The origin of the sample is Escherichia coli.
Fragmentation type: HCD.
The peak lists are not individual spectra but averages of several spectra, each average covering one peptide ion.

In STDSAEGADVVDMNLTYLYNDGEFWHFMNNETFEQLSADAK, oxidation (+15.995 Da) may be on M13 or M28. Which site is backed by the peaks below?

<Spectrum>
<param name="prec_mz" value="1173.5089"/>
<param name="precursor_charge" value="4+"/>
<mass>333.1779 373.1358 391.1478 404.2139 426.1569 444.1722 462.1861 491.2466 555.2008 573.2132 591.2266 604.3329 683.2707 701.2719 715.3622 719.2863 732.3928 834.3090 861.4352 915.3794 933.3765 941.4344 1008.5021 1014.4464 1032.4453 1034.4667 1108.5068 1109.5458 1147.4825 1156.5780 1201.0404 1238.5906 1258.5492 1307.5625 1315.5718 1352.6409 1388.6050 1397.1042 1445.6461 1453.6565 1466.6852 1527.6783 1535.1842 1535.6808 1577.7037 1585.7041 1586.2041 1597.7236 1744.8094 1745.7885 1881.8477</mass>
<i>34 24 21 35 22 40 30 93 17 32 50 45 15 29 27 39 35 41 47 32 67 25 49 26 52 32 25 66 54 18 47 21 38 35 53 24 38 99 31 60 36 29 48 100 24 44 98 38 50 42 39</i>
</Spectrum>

With the modification at M13, the peptide reads STDSAEGADVVDM[+15.9949]NLTYLYNDGEFWHFMNNETFEQLSADAK. When tested against y22++ at 1315.5718, y23++ at 1397.1042 and y24++ at 1453.6565, the placement at M13 holds and the placement at M28 does not.

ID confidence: 0.99
Fragment matches: 333.1779 y3+, 373.1358 b4-H2O+, 391.1478 b4+, 404.2139 y4+, 444.1722 b5-H2O+, 462.1861 b5+, 491.2466 y5+, 573.2132 b6-H2O+, 591.2266 b6+, 604.3329 y6+, 701.2719 b8-H2O+, 715.3622 y7-NH3+, 719.2863 b8+, 732.3928 y7+, 834.3090 b9+, 861.4352 y8+, 915.3794 b10-H2O+, 933.3765 b10+, 941.4344 y16++, 1008.5021 y9+, 1014.4464 b11-H2O+, 1032.4453 b11+, 1034.4667 y17++, 1109.5458 y10+, 1147.4825 b12+, 1201.0404 y20++, 1238.5906 y11+, 1258.5492 y21++, 1315.5718 y22++, 1352.6409 y12+, 1388.6050 y23-NH3++, 1397.1042 y23++, 1453.6565 y24++, 1466.6852 y13+, 1535.1842 y25++, 1535.6808 y25++ isotope, 1585.7041 y26++, 1586.2041 y26++ isotope, 1597.7236 y14+, 1744.8094 y15+, 1745.7885 y15+ isotope, 1881.8477 y16+